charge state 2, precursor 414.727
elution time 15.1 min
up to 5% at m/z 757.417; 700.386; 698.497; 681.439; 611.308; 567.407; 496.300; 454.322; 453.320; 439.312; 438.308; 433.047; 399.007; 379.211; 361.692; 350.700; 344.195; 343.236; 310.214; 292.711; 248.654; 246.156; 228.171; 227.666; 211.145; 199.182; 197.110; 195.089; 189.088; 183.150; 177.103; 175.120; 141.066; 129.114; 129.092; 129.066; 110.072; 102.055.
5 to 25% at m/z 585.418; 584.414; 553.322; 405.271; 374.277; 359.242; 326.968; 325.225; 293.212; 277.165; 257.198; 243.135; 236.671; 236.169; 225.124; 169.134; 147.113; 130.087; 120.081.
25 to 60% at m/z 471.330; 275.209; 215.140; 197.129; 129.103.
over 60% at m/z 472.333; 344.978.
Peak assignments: immonium H (110.072), immonium F (120.081), b2 (129.066), immonium R (129.114), y1 (175.120), y2 (246.156), y4(2+) (248.654), y5(2+) (277.165), y6(2+) (350.700), y3 (359.242), y7(2+) (379.211), y4 (496.300), y5 (553.322), y6 (700.386), y7 (757.417)
Potential peptides:
* AGFGHLAR 0.90
Molecular formula: C37H57N13O9
Theoretical neutral mass: 827.4402 Da
Share of listed intensity explained: 11%
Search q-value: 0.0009
Organism: Homo sapiens
Neutral mass: 827.439 Da

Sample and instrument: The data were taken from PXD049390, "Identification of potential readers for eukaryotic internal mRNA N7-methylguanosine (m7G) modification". Sample source (organism): Homo sapiens. Proteolytic enzyme: trypsin. The instrument was Orbitrap Fusion Lumos.